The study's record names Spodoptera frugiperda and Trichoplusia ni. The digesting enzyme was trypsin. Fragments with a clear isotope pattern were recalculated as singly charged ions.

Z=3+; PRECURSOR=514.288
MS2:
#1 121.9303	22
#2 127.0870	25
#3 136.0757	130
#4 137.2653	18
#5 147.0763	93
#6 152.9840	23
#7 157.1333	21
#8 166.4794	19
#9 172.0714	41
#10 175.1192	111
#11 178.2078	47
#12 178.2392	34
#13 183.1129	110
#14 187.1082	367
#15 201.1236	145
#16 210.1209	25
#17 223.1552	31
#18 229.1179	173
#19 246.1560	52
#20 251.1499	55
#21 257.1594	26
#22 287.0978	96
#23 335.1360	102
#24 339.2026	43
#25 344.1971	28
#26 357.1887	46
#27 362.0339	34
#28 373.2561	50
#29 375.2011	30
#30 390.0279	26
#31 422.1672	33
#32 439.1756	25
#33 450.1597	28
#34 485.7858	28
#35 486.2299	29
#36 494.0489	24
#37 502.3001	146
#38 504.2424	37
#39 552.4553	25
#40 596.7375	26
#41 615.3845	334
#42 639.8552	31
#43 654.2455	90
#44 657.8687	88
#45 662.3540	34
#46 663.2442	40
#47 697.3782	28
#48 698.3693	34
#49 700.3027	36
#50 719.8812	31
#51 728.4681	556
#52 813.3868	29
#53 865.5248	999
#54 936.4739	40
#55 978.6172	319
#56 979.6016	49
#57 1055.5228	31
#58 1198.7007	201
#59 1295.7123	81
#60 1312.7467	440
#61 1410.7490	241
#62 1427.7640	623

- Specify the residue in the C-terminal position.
  Arginine, written R.

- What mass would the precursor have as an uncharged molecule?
  1539.842 Da = 3 × (m/z − 1.00728).

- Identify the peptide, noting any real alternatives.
    LDNGYLHLIEVVR, 99%

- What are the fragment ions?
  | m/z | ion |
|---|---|
| 175.1192 | y(1) |
| 373.2561 | y(3) |
| 502.3001 | y(4) |
| 615.3845 | y(5) |
| 728.4681 | y(6) |
| 865.5248 | y(7) |
| 978.6172 | y(8) |
| 1198.7007 | y(10) |
| 1312.7467 | y(11) |
| 1427.7640 | y(12) |
| 229.1179 | b(2) |
| 813.3868 | b(7) |
| 257.1594 | y(2)-NH3 |
| 1295.7123 | y(11)-NH3 |
| 1410.7490 | y(12)-NH3 |
| 201.1236 | a(2) |
| 172.0714 | int NG |
| 223.1552 | int LH-CO |
| 251.1499 | int LH |
| 287.0978 | int DNG |
| 335.1360 | int NGY |
| 450.1597 | int DNGY |
| 136.0757 | imm Y |

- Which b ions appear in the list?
  b2 and b7.

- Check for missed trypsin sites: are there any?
  Missed sites: 0.

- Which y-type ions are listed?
  y1, y3, y4, y5, y6, y7, y8, y10, y11 and y12.